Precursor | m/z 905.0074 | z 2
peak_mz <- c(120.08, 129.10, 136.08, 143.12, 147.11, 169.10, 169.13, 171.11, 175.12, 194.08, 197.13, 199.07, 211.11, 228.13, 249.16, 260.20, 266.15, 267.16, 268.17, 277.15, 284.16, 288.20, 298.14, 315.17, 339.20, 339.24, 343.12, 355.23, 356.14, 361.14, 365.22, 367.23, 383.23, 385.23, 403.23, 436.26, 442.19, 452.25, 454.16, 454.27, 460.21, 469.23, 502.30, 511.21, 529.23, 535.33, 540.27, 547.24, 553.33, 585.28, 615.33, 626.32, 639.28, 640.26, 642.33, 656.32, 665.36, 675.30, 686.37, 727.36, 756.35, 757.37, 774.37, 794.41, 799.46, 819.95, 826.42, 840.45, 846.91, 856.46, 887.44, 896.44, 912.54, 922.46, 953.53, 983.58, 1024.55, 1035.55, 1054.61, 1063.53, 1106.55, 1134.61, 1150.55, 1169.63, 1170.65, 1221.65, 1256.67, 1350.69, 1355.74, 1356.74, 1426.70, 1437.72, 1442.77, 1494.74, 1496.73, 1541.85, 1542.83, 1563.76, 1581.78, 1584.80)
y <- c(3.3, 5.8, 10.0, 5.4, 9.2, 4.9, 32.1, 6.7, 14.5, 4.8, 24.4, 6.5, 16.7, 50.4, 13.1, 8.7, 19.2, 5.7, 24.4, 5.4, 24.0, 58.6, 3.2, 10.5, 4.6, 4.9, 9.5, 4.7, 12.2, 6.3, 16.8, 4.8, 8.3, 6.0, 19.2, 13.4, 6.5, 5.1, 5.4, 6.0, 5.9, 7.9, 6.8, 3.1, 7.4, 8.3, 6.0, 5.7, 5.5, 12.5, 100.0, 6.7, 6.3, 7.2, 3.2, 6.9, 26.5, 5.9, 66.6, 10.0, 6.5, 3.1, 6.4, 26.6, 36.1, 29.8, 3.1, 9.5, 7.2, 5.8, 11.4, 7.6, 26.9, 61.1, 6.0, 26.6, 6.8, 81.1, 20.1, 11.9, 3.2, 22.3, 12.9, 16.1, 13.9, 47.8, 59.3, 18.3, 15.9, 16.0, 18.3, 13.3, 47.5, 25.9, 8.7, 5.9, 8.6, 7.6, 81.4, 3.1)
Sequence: VAPVSVSDAALLAPEEIK (confidence 99%)
PTMs: none
Calculated mass: 1807.9931 Da
Error: +3.9 ppm
Matched intensity: 40%
Organism: Homo sapiens
Order not fixed by the main ion series: V1-A2, P14-E16
Fragment ions: 147.11 is y1, 260.20 is y2, 615.33 is y5, 686.37 is y6, 799.46 is y7, 912.54 is y8, 983.58 is y9, 1054.61 is y10, 1169.63 is y11, 1256.67 is y12, 1355.74 is y13, 1442.77 is y14, 1541.85 is y15, 819.95 is y16++, 171.11 is b2, 268.17 is b3, 367.23 is b4, 454.27 is b5, 553.33 is b6, 826.42 is b9, 129.10 is y1-H2O, 436.26 is b5-H2O, 535.33 is b6-H2O, 143.12 is a2, 339.24 is a4, 266.15 is internal PVS-H2O, 284.16 is internal PVS, 298.14 is internal APE, 356.14 is internal PEE, 383.23 is internal PVSV, 469.23 is internal PEEI, 585.28 is internal PVSVSD, 1356.74 is y13 M+1

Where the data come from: Species: Homo sapiens. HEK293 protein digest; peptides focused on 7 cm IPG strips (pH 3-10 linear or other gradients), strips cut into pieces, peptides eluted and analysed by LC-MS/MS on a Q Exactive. Sample conditions: run type: fraction series; strain: HEK293; material: cells; fraction: 06. Acquired with HCD fragmentation.